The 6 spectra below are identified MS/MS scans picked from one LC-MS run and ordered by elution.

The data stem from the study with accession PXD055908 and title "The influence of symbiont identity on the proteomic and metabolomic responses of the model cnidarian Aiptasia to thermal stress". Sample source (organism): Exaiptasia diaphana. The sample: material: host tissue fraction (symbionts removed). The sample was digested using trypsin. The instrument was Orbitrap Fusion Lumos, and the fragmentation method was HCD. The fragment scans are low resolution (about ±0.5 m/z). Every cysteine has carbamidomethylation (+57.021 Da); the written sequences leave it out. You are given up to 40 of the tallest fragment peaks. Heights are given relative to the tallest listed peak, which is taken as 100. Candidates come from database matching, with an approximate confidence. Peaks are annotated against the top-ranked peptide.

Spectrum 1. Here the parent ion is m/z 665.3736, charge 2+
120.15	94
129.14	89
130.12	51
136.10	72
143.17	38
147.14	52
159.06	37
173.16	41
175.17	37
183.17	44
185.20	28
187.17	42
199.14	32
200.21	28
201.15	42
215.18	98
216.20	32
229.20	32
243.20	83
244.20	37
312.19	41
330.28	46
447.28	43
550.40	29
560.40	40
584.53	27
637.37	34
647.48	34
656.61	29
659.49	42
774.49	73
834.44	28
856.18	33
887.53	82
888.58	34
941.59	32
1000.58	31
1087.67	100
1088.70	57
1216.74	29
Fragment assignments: [(147.14, "y1 +K"), (447.28, "y3 +HY"), (560.40, "y4 +L"), (659.49, "y5 +V"), (774.49, "y6 +D"), (887.53, "y7 +L"), (1000.58, "y8 +L"), (1087.67, "y9 +S"), (1216.74, "y10 +E"), (243.20, "b2 +IE"), (129.14, "y1-H2O"), (312.19, "b3-H2O"), (215.18, "a2"), (330.28, "b3 or y5^2+"), (656.61, "p-H2O^2+"), (136.10, "immonium Y"), (888.58, "y7 iso1"), (1088.70, "y9 iso1")]
Peptide candidates:
1. IESLLDVLHYK, 99%

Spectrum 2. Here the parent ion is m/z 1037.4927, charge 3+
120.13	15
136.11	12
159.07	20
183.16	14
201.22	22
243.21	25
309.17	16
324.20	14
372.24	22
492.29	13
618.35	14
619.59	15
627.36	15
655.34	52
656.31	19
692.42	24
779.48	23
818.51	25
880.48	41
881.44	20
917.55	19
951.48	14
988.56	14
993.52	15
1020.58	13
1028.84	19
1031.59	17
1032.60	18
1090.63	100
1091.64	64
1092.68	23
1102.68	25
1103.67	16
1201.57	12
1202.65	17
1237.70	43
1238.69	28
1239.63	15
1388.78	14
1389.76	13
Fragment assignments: [(692.42, "y6"), (779.48, "y7 +S"), (993.52, "y9 +IT"), (1090.63, "y10 +P"), (1237.70, "y11 +F"), (619.59, "y11^2+"), (324.20, "b3 +HGE"), (492.29, "b5 +PA"), (655.34, "b6 +Y"), (951.48, "b9 +PQA"), (1201.57, "b11 +SY"), (1020.58, "b10-H2O"), (627.36, "a6"), (880.48, "y8 or b8"), (1031.59, "p-H2O^3+"), (120.13, "immonium F"), (136.11, "immonium Y"), (159.07, "immonium W"), (656.31, "b6 iso1"), (1091.64, "y10 iso1"), (1238.69, "y11 iso1")]
Peptide candidates:
1. HGEPAYPQASYGDGWTGVFPITSPSFVSR, 90%

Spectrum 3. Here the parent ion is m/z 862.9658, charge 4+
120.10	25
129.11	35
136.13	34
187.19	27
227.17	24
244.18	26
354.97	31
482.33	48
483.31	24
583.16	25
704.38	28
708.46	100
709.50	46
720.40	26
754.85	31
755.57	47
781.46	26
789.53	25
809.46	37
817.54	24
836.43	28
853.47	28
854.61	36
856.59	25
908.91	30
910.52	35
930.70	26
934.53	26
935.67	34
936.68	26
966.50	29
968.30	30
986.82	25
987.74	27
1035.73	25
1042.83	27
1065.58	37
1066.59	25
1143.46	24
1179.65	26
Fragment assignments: [(482.33, "y4"), (708.46, "y6 +PE"), (354.97, "y6^2+"), (809.46, "y7 +T"), (910.52, "y8 +T"), (1143.46, "y22^2+"), (853.47, "b8"), (966.50, "b9 +L"), (1065.58, "b10 +V"), (1035.73, "b20^2+"), (720.40, "b7-H2O"), (836.43, "b8-NH3"), (789.53, "b15^2+ or y23-H2O^3+"), (709.50, "y6 iso1"), (1066.59, "b10 iso1")]
Peptide candidates:
1. GPIINQDDLVVALQTGQIHGAALDVTTPEPLPR, 90%

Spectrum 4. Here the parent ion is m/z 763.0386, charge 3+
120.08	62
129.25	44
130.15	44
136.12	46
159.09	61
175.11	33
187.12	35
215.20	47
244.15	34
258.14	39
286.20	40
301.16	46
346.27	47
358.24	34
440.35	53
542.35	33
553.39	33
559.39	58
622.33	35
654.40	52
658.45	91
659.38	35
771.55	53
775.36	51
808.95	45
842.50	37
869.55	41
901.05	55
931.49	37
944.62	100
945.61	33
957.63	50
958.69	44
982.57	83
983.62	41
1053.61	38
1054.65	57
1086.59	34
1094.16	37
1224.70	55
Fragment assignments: [(346.27, "y3 +AQK"), (559.39, "y5 +NV"), (658.45, "y6 +V"), (771.55, "y7 +L"), (842.50, "y8 +A"), (957.63, "y9 +D"), (808.95, "y14^2+"), (286.20, "b3 +DGL"), (654.40, "b7-NH3"), (258.14, "a3"), (1086.59, "y10 or y20^2+"), (159.09, "immonium W"), (659.38, "y6 iso1")]
Peptide candidates:
1. DGLGNLTPCSWEDALVNVAQK, 90%

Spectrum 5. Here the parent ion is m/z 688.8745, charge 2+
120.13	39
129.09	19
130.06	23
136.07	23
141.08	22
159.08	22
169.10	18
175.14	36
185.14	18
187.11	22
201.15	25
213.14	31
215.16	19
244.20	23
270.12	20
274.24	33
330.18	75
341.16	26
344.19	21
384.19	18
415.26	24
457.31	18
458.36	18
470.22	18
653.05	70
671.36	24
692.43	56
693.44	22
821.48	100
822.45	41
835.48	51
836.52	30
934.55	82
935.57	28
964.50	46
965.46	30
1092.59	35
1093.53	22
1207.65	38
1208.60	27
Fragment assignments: [(175.14, "y1 +R"), (458.36, "y4 +LGI"), (692.43, "y6 +SF"), (821.48, "y7 +E"), (934.55, "y8 +L"), (215.16, "b2 +VD"), (330.18, "b3 +D"), (270.12, "y2-H2O"), (187.11, "a2"), (415.26, "a4"), (120.13, "immonium F"), (693.44, "y6 iso1"), (822.45, "y7 iso1"), (935.57, "y8 iso1")]
Peptide candidates:
1. VDDLLESFLGIR, 99%

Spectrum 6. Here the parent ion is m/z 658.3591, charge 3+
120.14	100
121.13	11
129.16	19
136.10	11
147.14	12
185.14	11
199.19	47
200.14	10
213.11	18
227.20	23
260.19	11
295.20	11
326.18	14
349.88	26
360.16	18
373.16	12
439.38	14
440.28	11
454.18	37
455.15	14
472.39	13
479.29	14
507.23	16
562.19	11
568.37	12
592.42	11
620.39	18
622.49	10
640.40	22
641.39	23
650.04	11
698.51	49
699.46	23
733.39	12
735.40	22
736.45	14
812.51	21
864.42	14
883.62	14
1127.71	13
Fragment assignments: [(147.14, "y1 +K"), (260.19, "y2 +L"), (472.39, "y4 +VL"), (698.51, "y6 +PE"), (349.88, "y6^2+"), (812.51, "y7 +N"), (883.62, "y8 +A"), (507.23, "y9^2+ +E"), (1127.71, "y10 +D"), (227.20, "b2 +LL"), (439.38, "b4 +PD"), (733.39, "b6 +FF"), (129.16, "y1-H2O"), (568.37, "b5-H2O"), (199.19, "a2"), (120.14, "immonium F"), (699.46, "y6 iso1")]
Peptide candidates:
1. LLPDFFLDEANPEVLLK, 99%